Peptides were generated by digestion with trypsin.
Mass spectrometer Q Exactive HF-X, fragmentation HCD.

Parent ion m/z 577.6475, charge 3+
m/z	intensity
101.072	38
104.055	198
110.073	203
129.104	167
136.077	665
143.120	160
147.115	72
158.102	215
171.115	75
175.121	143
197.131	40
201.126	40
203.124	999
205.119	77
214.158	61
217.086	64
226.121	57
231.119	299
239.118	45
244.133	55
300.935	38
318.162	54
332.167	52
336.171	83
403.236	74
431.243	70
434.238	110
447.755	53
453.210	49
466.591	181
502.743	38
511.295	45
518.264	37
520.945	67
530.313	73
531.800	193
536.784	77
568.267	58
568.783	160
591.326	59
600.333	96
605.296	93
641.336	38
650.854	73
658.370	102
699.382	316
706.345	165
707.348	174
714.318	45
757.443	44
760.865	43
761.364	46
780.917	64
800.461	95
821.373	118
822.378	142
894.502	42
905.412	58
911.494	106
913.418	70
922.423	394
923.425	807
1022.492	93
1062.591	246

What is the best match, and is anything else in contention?
GLYPTHPAHVQVAGQR
How sure: confident, 99%
Not ruled out: none in contention

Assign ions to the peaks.
101.07 imm. Q; 110.07 imm. H; 136.08 imm. Y; 143.12 a2; 171.12 b2; 175.12 y1; 318.16 int PTH-H2O; 336.17 int PTH; 431.24 y4; 447.76 y8²⁺; 466.59 y13³⁺; 520.95 y14³⁺; 530.31 y5; 531.80 y10²⁺; 600.33 y11²⁺; 650.85 b12²⁺; 658.37 y6; 699.38 y13²⁺; 757.44 y7; 780.92 y14²⁺; 894.50 y8; 1062.59 y10
Likely also present: MVTDTSDIDR/2 at m/z 576.77, with 231.12 b2; 332.17 b3; 403.24 y3; 518.26 y4; 605.30 y5; 706.35 y6; 821.37 y7; 922.42 y8